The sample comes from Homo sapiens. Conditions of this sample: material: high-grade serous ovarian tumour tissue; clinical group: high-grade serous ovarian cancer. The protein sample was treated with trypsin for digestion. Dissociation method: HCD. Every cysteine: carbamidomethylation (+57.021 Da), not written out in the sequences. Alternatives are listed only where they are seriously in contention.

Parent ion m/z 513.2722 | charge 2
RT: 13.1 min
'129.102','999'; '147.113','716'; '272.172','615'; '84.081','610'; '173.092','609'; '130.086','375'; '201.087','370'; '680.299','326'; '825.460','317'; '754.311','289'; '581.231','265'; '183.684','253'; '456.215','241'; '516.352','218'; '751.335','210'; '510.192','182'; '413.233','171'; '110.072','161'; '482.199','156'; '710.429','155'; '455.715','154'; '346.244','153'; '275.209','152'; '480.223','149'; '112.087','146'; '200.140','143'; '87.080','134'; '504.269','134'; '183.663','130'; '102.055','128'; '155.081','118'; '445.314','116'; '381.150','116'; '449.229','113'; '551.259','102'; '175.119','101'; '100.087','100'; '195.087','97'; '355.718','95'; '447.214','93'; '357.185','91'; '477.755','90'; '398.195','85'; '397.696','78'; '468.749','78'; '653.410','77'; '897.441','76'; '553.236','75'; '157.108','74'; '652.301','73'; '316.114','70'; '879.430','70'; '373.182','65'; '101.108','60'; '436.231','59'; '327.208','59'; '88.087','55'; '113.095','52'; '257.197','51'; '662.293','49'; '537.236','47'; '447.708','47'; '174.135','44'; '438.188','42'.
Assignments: 147.11 [y1+ +K]; 275.21 [y2+ +K]; 346.24 [y3+ +A]; 445.31 [y4+ +V]; 516.35 [y5+ +A]; 653.41 [y6+ +H]; 327.21 [y6++]; 710.43 [y7+ +G]; 355.72 [y7++]; 825.46 [y8+ +D]; 413.23 [y8++]; 477.76 [y9++ +E]; 201.09 [b2+ +AE]; 316.11 [b3+ +D]; 510.19 [b5+ +GH]; 581.23 [b6+ +A]; 680.30 [b7+ +V]; 751.34 [b8+ +A]; 879.43 [b9+ +K]; 129.10 [y1-H2O+]; 130.09 [y1-NH3+]; 257.20 [y2-H2O+]; 468.75 [y9-H2O++]; 662.29 [b7-H2O+]; 173.09 [a2+]; 482.20 [a5+]; 553.24 [a6+]; 652.30 [a7+]; 504.27 [precursor-H2O++]; 195.09 [int(GH)]; 200.14 [int(AK)]; 381.15 [int(DGHA)]; 84.08 [Imm-K-NH3]; 101.11 [Imm-K]; 102.06 [Imm-E]; 110.07 [Imm-H]
Peptide: AEDGHAVAKK - high, 99%
Mods: none; Chemical formula: C43H72N14O15; Protein: Lamin-B2 (LMNB2, Q03252); Location: 187-196; Observed mass: 1024.530 Da